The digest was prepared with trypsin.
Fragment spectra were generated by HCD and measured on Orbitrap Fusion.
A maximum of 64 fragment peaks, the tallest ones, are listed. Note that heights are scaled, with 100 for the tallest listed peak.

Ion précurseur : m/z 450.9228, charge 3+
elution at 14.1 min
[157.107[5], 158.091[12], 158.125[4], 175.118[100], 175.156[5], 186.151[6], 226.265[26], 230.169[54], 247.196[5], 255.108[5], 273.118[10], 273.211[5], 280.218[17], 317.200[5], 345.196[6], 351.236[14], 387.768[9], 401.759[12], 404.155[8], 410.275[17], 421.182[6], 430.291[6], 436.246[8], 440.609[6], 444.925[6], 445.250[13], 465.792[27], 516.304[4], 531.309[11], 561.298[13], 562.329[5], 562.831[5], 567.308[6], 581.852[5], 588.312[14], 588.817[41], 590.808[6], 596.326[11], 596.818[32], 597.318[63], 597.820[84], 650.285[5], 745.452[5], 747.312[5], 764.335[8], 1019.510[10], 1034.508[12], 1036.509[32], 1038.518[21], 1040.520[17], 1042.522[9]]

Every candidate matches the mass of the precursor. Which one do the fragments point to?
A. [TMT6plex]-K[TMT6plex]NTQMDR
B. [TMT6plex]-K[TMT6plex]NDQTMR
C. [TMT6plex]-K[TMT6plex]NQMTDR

Option A. The counts of b and y ions that match are 9 for A, 5 for B and 6 for C.

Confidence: 0.99
Marked peaks:
* 175.118 = y1
* 421.182 = y3
* 650.285 = y5
* 764.335 = y6
* 351.236 = b2++
* 401.759 = b3++
* 465.792 = b4++
* 531.309 = b5++
* 588.817 = b6++
* 157.107 = y1-H2O
* 158.091 = y1-NH3
* 273.118 = y2-NH3
* 404.155 = y3-NH3
* 747.312 = y6-NH3
* 444.925 = prec-H2O+++
* 445.250 = prec-NH3+++
* 230.169 = whole tag